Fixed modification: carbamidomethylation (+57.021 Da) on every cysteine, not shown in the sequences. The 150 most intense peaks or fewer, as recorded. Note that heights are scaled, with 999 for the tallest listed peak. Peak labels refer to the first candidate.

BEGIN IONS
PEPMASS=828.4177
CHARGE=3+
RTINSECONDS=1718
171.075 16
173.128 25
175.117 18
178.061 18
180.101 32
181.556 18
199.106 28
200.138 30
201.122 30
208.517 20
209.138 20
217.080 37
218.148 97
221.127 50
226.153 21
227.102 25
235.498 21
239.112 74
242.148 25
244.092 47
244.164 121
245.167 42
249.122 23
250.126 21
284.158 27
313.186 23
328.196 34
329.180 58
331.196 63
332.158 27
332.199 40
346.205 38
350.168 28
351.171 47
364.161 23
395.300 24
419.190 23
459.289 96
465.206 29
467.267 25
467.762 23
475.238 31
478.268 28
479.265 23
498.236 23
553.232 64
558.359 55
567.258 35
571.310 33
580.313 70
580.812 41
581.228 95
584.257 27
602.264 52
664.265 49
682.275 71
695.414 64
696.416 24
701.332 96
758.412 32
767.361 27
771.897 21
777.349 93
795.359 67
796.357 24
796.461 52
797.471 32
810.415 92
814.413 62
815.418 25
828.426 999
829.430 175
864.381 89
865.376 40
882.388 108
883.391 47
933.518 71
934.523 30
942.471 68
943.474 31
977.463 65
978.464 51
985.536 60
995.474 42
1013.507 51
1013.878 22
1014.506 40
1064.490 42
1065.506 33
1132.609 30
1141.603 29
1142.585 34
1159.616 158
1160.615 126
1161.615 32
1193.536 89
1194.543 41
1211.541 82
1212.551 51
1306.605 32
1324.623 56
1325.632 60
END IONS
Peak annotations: [(218.148, "y2+"), (346.205, "y3+"), (459.289, "y4+"), (558.359, "y5+"), (695.414, "y6+"), (796.461, "y7+"), (933.518, "y8+"), (467.267, "y8++"), (1159.616, "y10+"), (580.313, "y10++"), (244.092, "b3+"), (581.228, "b6+"), (682.275, "b7+"), (795.359, "b8+"), (882.388, "b9+"), (995.474, "b10+"), (498.236, "b10++"), (1211.541, "b12+"), (1324.623, "b13+"), (200.138, "y2-H2O+"), (201.122, "y2-NH3+"), (328.196, "y3-H2O+"), (329.180, "y3-NH3+"), (1141.603, "y10-H2O+"), (1142.585, "y10-NH3+"), (571.310, "y10-H2O++"), (664.265, "b7-H2O+"), (777.349, "b8-H2O+"), (864.381, "b9-H2O+"), (977.463, "b10-H2O+"), (1064.490, "b11-H2O+"), (1193.536, "b12-H2O+"), (1306.605, "b13-H2O+"), (553.232, "a6+"), (767.361, "a8+"), (199.106, "int(PE-CO)"), (217.080, "int(SE)"), (227.102, "int(PE)"), (239.112, "int(HT)"), (242.148, "int(LQ)"), (313.186, "int(LQA)"), (364.161, "int(PEH)"), (465.206, "int(PEHT)"), (475.238, "int(HTHV)"), (602.264, "int(PEHTH)"), (701.332, "int(PEHTHV)"), (580.812, "y10++ M+1"), (696.416, "y6+ M+1"), (796.357, "b8+ M+1"), (797.471, "y7+ M+1"), (883.391, "b9+ M+1"), (934.523, "y8+ M+1"), (978.464, "b10-H2O+ M+1"), (1160.615, "y10+ M+1"), (1161.615, "y10+ M+2"), (1194.543, "b12-H2O+ M+1"), (1212.551, "b12+ M+1"), (1325.632, "b13+ M+1")]
First choice: GGEEAHTLSISELPEHTHVLQAK (secure)
Modifications: none
Molecular formula: C107H171N31O37
Calculated mass: 2482.2452 Da
Explained intensity: 54%
Backbone bonds with an ion: 15 of 22
Taxon: Flavobacterium johnsoniae
Stretches of unproven order: G1-E3, E4-H6, S11-E12, P14-E15, A22-K23

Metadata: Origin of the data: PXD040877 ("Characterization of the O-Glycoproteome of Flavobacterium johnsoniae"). Origin (species): Flavobacterium johnsoniae UW101. The sample: strain: UW101; material: soluble fraction; extract: SDS-PAGE gel bands, trypsin digest. Digestion: trypsin. Measurements were performed with Orbitrap Fusion Lumos as the instrument.